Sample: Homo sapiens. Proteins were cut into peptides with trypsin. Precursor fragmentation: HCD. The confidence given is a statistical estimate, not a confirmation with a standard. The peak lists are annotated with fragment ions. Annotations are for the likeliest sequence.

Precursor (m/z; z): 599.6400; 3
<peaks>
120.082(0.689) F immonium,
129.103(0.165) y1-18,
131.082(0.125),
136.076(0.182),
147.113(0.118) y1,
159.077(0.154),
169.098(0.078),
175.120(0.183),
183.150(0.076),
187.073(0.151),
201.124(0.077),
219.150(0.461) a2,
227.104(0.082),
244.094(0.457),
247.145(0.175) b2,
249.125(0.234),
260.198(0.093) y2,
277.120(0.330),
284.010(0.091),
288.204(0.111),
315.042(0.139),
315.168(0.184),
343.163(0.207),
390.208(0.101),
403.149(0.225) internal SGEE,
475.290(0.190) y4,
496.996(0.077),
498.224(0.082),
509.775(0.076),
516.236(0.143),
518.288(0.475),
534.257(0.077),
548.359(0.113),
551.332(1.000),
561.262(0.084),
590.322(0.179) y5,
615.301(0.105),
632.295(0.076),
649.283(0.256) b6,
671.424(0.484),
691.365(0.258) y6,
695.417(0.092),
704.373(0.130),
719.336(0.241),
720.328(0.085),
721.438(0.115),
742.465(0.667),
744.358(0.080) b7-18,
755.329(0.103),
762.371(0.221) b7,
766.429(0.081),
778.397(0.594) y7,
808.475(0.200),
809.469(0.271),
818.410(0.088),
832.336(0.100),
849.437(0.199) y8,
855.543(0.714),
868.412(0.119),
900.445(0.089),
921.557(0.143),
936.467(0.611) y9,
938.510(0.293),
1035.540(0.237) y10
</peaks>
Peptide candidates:
* FVSGEEIVSASTDSQLK (0.99)
From protein: E3 ubiquitin-protein ligase COP1 (COP1, Q8NHY2)
Organism: Homo sapiens
Precursor neutral mass: 1795.898 Da
Residues whose order the peaks leave open: F1-V2, S3-E6, S14-Q15